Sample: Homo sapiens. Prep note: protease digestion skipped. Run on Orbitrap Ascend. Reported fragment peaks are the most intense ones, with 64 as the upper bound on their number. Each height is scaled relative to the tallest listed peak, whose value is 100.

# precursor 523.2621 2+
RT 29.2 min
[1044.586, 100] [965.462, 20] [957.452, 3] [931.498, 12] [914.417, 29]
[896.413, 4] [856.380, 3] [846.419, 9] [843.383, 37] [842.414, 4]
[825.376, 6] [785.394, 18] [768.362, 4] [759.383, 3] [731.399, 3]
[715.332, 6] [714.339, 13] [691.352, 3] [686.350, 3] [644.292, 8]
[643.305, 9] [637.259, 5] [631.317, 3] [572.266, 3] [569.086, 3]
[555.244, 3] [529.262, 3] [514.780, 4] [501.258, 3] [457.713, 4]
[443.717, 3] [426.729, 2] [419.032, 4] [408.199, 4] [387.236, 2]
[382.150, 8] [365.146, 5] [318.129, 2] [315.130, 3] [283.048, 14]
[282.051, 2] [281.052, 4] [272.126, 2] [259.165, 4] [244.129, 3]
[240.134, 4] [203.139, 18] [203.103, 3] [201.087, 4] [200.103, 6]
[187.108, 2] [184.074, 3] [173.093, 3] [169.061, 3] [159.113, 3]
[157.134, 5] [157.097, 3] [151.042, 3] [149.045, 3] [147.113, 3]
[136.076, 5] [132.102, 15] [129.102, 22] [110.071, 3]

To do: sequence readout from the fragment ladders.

Precursor m/z 523.2621, charge 2+, neutral mass 1044.510 Da.

y series, reading in from the C-terminus, initial value water plus a proton (19.018):
y1 132.102: +113.084 = L/I
y2 203.139: +71.037 = A
y 731.399: +528.260 = a gap that this step does not resolve
y 846.419: +115.020 = D
Beyond the last y ion, up to the whole peptide (MH+): 199.10 = a gap that fits A + Q (order open)

Reading from the N-terminal end, the b series starts at a proton (1.007):
b2 200.103: +199.096 = a gap that fits A + Q (order open)
b3 315.130: +115.027 = D
b5 572.266: +257.136 = a gap that fits A + W, or E + K, or R + T (order open)
b6 643.305: +71.039 = A
b7 714.339: +71.034 = A
b8 843.383: +129.044 = E
b9 914.417: +71.034 = A
Taking water and the last b ion from MH+ leaves 113.09 = L/I

These singly charged ions give only part of the sequence: (199.096 Da)D(257.136 Da)AAEAL. I and L are not distinguished.

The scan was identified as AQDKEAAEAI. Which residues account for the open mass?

199.096 Da is AQ, whose residues add up to 199.096.
257.136 Da is KE, whose residues add up to 257.138.
Total: 1044.509 Da calculated, 1044.510 Da from the precursor.

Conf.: 99%
Ions assigned: y1+ (132.10), y2+ (203.14), y7+ (731.40), y8+ (846.42), b2+ (200.10), b3+ (315.13), b5+ (572.27), b6+ (643.31), b7+ (714.34), b8+ (843.38), b9+ (914.42), b9++ (457.71), y9-NH3+ (957.45), b5-NH3+ (555.24), b8-H2O+ (825.38), b9-H2O+ (896.41), a7+ (686.35), int EAA (272.13)